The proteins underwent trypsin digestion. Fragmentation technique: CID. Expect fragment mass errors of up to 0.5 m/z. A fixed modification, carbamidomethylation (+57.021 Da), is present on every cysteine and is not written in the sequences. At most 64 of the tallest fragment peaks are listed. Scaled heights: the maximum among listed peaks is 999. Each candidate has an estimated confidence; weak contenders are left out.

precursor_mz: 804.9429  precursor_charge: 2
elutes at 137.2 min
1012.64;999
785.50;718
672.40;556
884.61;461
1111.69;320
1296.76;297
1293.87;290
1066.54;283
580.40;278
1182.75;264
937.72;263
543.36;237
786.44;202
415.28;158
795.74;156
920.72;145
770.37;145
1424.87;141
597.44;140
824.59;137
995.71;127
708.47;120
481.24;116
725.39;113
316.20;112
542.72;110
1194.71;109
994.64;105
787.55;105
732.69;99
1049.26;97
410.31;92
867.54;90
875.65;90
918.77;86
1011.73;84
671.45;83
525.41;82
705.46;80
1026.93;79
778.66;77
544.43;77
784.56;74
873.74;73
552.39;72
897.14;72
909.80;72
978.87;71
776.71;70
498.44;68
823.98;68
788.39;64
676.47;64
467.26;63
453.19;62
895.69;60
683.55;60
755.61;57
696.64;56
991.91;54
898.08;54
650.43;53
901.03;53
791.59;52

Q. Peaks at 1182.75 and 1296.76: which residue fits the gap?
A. A gap of 114.01 fits asparagine (N), residue mass 114.04.

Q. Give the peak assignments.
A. 316.20 -> y2+, 410.31 -> b5-NH3+, 415.28 -> y3+, 481.24 -> b6-NH3+, 498.44 -> b6+, 525.41 -> y4-H2O+, 543.36 -> y4+, 544.43 -> y4+ 13C, 580.40 -> b7-NH3+, 597.44 -> b7+, 672.40 -> y5+, 696.64 -> y12-H2O++, 705.46 -> y12++, 708.47 -> b8-NH3+, 725.39 -> b8+, 776.71 -> y14++, 785.50 -> y6+, 786.44 -> y6+ 13C, 824.59 -> b9+, 867.54 -> y7-NH3+, 884.61 -> y7+, 937.72 -> b10+, 994.64 -> y8-H2O+, 1012.64 -> y8+, 1066.54 -> b11+, 1111.69 -> y9+, 1182.75 -> y10+, 1194.71 -> b12+, 1293.87 -> b13+, 1296.76 -> y11+, 1424.87 -> b14+

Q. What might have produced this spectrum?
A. GAALNAVQVLEQVMR[Label:13C(6)15N(4)] [0.99]

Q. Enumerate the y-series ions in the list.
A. y2, y3, y4, y5, y6, y7, y8, y9, y10, y11, y12 and y14.

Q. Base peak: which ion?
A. The peak at m/z 1012.64 comes from y8+, that is, the last 8 residues (QVLEQVMR), charge 1+.